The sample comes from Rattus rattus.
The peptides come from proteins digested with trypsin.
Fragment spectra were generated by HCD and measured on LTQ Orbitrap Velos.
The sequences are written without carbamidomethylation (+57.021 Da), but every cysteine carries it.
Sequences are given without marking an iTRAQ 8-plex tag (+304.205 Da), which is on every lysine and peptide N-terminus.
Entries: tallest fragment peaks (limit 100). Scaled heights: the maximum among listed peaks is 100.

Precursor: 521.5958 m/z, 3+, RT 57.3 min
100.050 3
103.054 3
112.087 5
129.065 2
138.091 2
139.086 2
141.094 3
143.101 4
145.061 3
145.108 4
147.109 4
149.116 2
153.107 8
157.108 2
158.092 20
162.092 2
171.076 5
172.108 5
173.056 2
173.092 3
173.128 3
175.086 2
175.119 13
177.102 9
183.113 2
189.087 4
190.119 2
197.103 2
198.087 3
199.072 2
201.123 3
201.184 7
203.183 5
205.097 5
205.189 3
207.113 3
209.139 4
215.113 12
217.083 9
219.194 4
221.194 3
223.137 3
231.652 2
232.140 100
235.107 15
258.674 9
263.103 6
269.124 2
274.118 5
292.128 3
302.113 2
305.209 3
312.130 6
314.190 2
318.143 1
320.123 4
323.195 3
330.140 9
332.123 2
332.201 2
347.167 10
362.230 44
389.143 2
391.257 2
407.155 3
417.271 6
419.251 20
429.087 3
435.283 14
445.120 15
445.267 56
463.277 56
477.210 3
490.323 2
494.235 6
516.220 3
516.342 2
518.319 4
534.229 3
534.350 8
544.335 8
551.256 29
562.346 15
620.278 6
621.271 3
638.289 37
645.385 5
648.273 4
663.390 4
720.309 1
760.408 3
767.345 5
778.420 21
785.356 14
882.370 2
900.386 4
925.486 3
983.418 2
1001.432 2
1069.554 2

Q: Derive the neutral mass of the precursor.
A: Result 1561.766 Da; calc: (m/z − 1.00728) × 3.

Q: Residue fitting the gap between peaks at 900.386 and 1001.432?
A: The two peaks differ by 101.046; this matches threonine (T), residue mass 101.048.

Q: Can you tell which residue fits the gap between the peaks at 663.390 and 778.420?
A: The peaks are 115.030 apart, matching aspartate (D) with residue mass 115.027.

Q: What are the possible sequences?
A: GTVTDFSGFDGR (almost certain, 99%)

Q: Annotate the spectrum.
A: y2 = 232.14, b2-H2O = 445.27, b2 = 463.28, b1 = 362.23, y6 = 638.29, y5 = 551.26, b5 = 778.42, y1-NH3 = 158.09, internal FS = 235.11, b3 = 562.35, a2 = 435.28, y7 = 785.36, y1 = 175.12, y2-NH3 = 215.11, y3 = 347.17, y3-NH3 = 330.14, internal GF-CO = 177.10, internal TD = 217.08, a3 = 534.35, b3-H2O = 544.34, internal DF = 263.10, y6-H2O = 620.28, y4 = 494.24, internal FSG-H2O = 274.12, imm(R-NH3) = 112.09, b4-H2O = 645.39, y7-H2O = 767.35, internal GF = 205.10, y8 = 900.39, internal TD-CO = 189.09, internal GFD = 320.12, b4 = 663.39, internal SG = 145.06, internal FSG = 292.13, internal DFSG = 407.16, b6 = 925.49, internal TV-CO = 173.13, cleaved tag = 305.21, b5-H2O = 760.41, internal TV = 201.12, internal FS-CO = 207.11, y5-NH3 = 534.23, y6-NH3 = 621.27, y4-NH3 = 477.21, internal TV-H2O = 183.11, y9-H2O = 983.42, y8-H2O = 882.37, internal TD-H2O = 199.07, b8 = 1069.55, y1-H2O = 157.11, internal DG = 173.06, y9 = 1001.43

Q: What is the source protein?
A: Annexin A5 (Anxa5, P14668, Rattus norvegicus), residues 5 to 16.

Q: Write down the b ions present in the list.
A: b1, b2, b3, b4, b5, b6 and b8.

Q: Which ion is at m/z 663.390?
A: Ion b4 is the peak at m/z 663.390: the first 4 residues (GTVT), charge 1+.

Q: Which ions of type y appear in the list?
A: y1, y2, y3, y4, y5, y6, y7, y8 and y9.